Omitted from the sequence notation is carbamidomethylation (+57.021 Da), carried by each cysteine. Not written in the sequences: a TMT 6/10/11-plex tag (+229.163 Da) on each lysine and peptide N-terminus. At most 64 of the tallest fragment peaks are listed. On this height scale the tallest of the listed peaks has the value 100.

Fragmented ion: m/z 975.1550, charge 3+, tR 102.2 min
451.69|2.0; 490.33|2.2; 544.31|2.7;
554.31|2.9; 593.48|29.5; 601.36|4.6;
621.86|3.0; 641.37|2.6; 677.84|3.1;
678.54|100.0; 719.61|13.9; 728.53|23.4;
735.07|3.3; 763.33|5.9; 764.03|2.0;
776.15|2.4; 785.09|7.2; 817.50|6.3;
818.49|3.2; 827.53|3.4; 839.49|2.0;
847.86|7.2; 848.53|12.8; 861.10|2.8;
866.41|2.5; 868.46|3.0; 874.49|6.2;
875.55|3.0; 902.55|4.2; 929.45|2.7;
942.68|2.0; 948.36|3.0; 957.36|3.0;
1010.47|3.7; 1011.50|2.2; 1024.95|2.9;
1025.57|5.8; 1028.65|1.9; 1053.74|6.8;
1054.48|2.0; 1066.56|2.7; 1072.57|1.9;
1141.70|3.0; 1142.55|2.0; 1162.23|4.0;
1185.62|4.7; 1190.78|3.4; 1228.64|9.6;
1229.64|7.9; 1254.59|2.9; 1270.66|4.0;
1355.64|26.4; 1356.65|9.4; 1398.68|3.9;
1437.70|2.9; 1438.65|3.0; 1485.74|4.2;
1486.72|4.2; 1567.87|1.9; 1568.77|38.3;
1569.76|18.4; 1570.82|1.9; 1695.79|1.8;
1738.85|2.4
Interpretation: GEQGPP[Oxidation]GPTGFQGLP[Oxidation]GP[Oxidation]P[Oxidation]GP[Oxidation]P[Oxidation]GEGGK - 0.70
Observed mass: 2922.443 Da
What each peak is: 490.33 (y3) | 902.55 (y7) | 1072.57 (y9) | 1185.62 (y10) | 593.48 (y10²⁺) | 621.86 (y11²⁺) | 1355.64 (y12) | 678.54 (y12²⁺) | 735.07 (y13²⁺) | 763.33 (y14²⁺) | 827.53 (y15²⁺) | 929.45 (y17²⁺) | 1162.23 (y22²⁺) | 1190.78 (y23²⁺) | 1254.59 (y24²⁺) | 544.31 (b3) | 868.46 (b7) | 1066.56 (b9) | 1270.66 (b11) | 1398.68 (b12) | 728.53 (b13²⁺) | 1568.77 (b14) | 785.09 (b14²⁺) | 1738.85 (b16) | 1437.70 (b13-H2O) | 719.61 (b13-H2O²⁺) | 861.10 (b16-H2O²⁺) | 1356.65 (y12 13C) | 1569.76 (b14 13C)

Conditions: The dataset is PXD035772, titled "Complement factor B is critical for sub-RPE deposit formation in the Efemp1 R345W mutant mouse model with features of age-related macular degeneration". Sample source (organism): Mus musculus. The peptides result from digestion with trypsin. Fragmentation by CID; spectra measured on Orbitrap Fusion Lumos. Expect fragment mass errors of up to 0.5 m/z.